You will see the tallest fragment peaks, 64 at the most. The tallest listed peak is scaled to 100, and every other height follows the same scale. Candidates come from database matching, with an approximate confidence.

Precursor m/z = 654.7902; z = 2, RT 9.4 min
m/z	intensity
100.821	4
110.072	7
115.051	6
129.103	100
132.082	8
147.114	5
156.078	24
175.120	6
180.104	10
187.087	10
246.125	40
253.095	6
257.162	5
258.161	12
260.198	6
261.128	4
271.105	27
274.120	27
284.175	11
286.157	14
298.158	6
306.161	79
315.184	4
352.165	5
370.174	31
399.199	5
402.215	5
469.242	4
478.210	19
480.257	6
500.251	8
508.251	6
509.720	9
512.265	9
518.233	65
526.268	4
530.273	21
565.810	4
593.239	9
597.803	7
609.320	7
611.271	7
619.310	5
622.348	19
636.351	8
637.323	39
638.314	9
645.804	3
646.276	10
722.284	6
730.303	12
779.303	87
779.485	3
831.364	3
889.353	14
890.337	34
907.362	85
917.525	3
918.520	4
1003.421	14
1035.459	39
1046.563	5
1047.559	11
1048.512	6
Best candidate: SWKQGEDGDMR
Probability correct: 99%
PTMs: none
Formula: C53H81N17O20S
Monoisotopic mass: 1307.5564 Da
Precursor mass error: +7.2 ppm
Bond coverage: 9 of 10
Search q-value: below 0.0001
Observed mass: 1307.566 Da
Fragment ions: y1 = 175.120, y2 = 306.161, y4 = 478.210, y5 = 593.239, y6 = 722.284, y7 = 779.303, y8 = 907.362, y9 = 1035.459, y9++ = 518.233, y10++ = 611.271, b2 = 274.120, b3 = 402.215, b4 = 530.273, b7 = 831.364, b9 = 1003.421, y8-H2O = 889.353, y8-NH3 = 890.337, y9-NH3++ = 509.720, b4-H2O = 512.265, a2 = 246.125, precursor-NH3++ = 646.276, KQ internal = 257.162, WK internal = 315.184

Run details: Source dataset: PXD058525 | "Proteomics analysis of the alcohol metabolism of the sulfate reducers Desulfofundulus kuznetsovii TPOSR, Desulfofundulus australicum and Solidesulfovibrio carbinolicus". Digestion enzyme: trypsin. The fragmentation method was HCD, and the measurements were made on Orbitrap Exploris 480.